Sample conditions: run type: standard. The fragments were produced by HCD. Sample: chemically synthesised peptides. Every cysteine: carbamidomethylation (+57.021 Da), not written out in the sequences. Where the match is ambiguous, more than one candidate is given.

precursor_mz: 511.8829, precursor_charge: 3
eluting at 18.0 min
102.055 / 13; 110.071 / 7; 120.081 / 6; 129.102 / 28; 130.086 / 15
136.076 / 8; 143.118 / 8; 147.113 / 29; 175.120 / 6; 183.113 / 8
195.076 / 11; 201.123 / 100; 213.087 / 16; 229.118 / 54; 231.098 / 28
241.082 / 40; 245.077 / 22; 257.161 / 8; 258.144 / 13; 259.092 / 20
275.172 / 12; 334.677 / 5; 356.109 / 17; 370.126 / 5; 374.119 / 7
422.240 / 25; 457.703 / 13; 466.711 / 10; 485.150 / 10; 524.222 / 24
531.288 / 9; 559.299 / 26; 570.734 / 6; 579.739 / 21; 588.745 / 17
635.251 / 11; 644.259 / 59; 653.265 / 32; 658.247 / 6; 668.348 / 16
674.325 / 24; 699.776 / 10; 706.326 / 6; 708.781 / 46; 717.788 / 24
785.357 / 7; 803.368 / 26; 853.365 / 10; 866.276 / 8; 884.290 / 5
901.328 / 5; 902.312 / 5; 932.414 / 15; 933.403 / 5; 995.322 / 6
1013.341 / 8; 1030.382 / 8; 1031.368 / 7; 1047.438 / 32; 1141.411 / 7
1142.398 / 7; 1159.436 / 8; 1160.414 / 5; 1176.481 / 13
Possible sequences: {"VEEEDEEDHFQK": "99%"}
PTMs: none; Molecular formula: C64H92N16O28; Theoretical neutral mass: 1532.6267 Da; Order taken from the database: none
Matched peaks: a2+ = 201.123, y10-H2O++ = 644.259, b2+ = 229.118, y11-H2O++ = 708.781, internal EE-H2O = 241.082, y10++ = 653.265, y8+ = 1047.438, y1+ = 147.113, internal EE-CO = 231.098, y1-H2O+ = 129.102, y4+ = 559.299, y6+ = 803.368, y3+ = 422.240, y5+ = 674.325, y8++ = 524.222, y11++ = 717.788, internal ED = 245.077, y9-H2O++ = 579.739, internal EE = 259.092, y9++ = 588.745, internal EED-H2O = 356.109, y1-NH3+ = 130.086, y7+ = 932.414, imm(E) = 102.055, y2-NH3+ = 258.144, y9+ = 1176.481, y7-H2O++ = 457.703, y2+ = 275.172, y7++ = 466.711, y2-H2O+ = 257.161, imm(H) = 110.071, internal EED = 374.119, y6-H2O+ = 785.357, imm(F) = 120.081